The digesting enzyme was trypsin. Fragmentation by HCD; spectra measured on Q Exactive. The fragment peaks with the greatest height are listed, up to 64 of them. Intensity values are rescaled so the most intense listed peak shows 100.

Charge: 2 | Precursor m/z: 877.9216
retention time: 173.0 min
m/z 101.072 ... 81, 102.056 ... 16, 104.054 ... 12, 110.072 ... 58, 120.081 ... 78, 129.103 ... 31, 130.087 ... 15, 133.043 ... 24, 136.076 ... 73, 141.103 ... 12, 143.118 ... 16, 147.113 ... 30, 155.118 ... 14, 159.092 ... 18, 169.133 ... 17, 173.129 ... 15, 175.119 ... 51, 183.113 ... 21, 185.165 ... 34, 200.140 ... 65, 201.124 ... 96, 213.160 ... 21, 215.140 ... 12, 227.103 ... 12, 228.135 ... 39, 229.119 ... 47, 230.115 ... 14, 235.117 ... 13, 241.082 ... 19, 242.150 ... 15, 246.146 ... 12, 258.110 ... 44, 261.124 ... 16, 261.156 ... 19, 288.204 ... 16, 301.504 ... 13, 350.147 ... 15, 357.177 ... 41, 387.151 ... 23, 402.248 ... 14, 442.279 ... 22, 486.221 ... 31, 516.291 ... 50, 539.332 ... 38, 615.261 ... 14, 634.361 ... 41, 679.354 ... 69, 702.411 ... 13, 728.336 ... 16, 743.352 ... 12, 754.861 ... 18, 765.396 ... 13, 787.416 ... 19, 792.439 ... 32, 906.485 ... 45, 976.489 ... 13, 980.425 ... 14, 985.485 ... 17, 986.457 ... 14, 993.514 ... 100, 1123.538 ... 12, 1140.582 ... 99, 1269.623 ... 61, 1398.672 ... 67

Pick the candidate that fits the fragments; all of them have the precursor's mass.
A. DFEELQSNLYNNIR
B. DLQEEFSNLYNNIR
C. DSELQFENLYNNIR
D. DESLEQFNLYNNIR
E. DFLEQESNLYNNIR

DLQEEFSNLYNNIR (B). The counts of b and y ions that match are 8 for A, 15 for B, 7 for C, 7 for D and 8 for E.

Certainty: almost certain
Fragment ions: y1 (175.12), y2 (288.20), y3 (402.25), y4 (516.29), y5 (679.35), y6 (792.44), y7 (906.49), y8 (993.51), y9 (1140.58), y10 (1269.62), y11 (1398.67), b2 (229.12), b3 (357.18), b4 (486.22), b5 (615.26), y8-NH3 (976.49), y12-H2O²⁺ (754.86), a2 (201.12), NL-CO internal (200.14), NL internal (228.14), QE-CO internal (230.12), LQ internal (242.15), QE internal (258.11), QEE internal (387.15), imm Q (101.07), imm E (102.06), imm F (120.08), imm Y (136.08)